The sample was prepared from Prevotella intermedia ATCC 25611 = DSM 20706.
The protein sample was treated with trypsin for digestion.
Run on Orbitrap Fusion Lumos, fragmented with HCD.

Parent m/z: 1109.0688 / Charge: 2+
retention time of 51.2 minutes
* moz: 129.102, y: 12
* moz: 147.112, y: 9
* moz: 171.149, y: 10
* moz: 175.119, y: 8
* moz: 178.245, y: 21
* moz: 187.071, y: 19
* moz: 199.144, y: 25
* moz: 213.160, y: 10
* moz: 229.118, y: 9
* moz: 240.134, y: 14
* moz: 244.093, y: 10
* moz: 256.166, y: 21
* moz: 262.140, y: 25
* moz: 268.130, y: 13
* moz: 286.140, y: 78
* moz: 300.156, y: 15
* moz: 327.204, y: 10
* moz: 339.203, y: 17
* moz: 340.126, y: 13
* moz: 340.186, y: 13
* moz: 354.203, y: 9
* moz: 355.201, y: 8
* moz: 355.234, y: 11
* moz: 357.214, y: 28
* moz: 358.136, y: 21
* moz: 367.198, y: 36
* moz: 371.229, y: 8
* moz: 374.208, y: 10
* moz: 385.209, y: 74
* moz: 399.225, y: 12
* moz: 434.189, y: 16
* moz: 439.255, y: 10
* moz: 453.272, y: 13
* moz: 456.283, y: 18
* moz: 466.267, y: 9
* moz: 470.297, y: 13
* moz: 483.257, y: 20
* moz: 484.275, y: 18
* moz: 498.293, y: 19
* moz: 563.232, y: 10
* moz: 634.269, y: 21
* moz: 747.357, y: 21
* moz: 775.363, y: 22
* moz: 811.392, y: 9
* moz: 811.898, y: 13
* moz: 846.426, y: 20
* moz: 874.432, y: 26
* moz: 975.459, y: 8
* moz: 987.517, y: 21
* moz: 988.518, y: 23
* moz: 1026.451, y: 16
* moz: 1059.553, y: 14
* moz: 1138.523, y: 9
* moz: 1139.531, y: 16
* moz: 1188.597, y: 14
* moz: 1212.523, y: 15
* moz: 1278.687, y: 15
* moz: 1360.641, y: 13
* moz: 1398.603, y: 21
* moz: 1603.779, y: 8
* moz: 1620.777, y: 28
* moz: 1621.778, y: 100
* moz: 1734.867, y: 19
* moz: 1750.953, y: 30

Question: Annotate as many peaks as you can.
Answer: 147.112 y1+ +K | 262.140 y2+ +D | 434.189 y4+ +GN(deam) | 563.232 y5+ +E | 634.269 y6+ +A | 747.357 y7+ +I | 846.426 y8+ +V | 975.459 y9+ +E | 1138.523 y10+ +Y | 1620.777 y15+ | 187.071 b2+ +EG | 286.140 b3+ +V | 385.209 b4+ +V | 484.275 b5+ +V | 129.102 y1-H2O+ | 268.130 b3-H2O+ | 367.198 b4-H2O+ | 466.267 b5-H2O+ | 357.214 a4+ | 456.283 a5+ | 256.166 internal GVV | 355.201 internal LPSG | 355.234 internal GVVV | 483.257 internal PSGLQ

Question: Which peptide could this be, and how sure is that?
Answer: EGVVVLPSGLQYEVIAEGN(deam)DK
Assignment confidence: firm
Not ruled out: none